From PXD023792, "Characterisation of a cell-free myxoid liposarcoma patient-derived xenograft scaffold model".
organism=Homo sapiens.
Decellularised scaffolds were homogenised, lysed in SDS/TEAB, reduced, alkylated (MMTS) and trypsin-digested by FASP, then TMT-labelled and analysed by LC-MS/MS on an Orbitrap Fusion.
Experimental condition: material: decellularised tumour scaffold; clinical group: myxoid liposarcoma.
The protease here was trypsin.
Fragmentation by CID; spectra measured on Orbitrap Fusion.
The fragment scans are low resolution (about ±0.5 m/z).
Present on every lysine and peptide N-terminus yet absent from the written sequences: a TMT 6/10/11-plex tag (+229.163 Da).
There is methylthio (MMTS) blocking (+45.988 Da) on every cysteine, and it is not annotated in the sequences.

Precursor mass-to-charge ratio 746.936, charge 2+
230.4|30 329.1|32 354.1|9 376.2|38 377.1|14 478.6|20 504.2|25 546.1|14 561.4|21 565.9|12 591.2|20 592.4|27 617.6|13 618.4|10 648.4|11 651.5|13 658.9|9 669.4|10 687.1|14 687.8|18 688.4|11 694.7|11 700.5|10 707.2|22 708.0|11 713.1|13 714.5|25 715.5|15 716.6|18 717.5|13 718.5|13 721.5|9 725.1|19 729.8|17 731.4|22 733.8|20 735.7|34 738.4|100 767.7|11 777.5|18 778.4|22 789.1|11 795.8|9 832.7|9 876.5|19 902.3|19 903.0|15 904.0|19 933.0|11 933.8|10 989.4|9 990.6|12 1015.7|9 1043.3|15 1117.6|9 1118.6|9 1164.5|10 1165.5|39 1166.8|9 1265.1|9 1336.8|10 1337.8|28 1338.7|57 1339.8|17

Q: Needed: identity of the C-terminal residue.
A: Lysine, i.e. K.

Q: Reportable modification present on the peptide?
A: Negative.

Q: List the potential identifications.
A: VCLGEVLQK (99%)

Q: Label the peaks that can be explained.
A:
ion	m/z
b(1)	329.1
y(1)	376.2
y(2)	504.2
b(3)	591.2
b(4)	648.4
y(4)	716.6
b(5)	777.5
b(6)	876.5
y(6)	902.3
b(7)	989.4
y(7)	1015.7
b(8)	1117.6
y(8)	1164.5

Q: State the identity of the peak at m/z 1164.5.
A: Ion: y(8). m/z: 1164.5. Corresponds to the last 8 residues (CLGEVLQK), charge 1+.

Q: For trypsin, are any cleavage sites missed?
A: No missed sites.

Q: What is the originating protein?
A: DNA-directed RNA polymerase I subunit RPA1 (POLR1A, O95602), residues 1288 to 1296.